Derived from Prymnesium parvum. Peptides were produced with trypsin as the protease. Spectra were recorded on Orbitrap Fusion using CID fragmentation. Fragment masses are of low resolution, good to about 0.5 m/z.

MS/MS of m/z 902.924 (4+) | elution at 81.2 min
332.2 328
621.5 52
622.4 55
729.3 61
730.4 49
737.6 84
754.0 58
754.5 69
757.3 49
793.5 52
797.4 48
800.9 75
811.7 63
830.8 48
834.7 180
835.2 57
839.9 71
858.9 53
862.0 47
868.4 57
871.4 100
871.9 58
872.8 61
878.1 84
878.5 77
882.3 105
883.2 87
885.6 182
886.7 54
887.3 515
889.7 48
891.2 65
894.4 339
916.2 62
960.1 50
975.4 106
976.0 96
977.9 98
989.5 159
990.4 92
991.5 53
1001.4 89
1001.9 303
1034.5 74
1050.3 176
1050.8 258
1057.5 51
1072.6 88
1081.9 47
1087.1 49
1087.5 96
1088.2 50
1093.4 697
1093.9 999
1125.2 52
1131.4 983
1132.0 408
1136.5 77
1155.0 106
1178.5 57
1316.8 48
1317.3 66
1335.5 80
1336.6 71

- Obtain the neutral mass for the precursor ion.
  That works out to 3607.667 Da: (m/z − 1.00728) × 4.

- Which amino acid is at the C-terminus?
  It is lysine (K).

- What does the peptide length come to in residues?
  Residue count: 34.

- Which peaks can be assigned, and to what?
  b3 (332.2); y5 (621.5); y25^3 (878.1); y17^2 (894.4); y18^2 (975.4); y28^3 (977.9); y9 (989.5); y9 iso1 (990.4); y29^3 (1001.4); b10 (1034.5); y30^3 (1050.3); y10-H2O (1072.6); y31^3 (1093.4); y21^2 (1131.4); b33^3 or y33^3 (1155.0); y25^2 (1316.8); y13 (1335.5); y13 iso1 (1336.6)

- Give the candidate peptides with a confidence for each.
  M[Oxidation]AIEM[Oxidation]ANAIGGEKPVDYVNTHGTSTPVGDTMELK (99%)

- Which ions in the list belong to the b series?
  b3 and b10.

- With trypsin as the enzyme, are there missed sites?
  None present.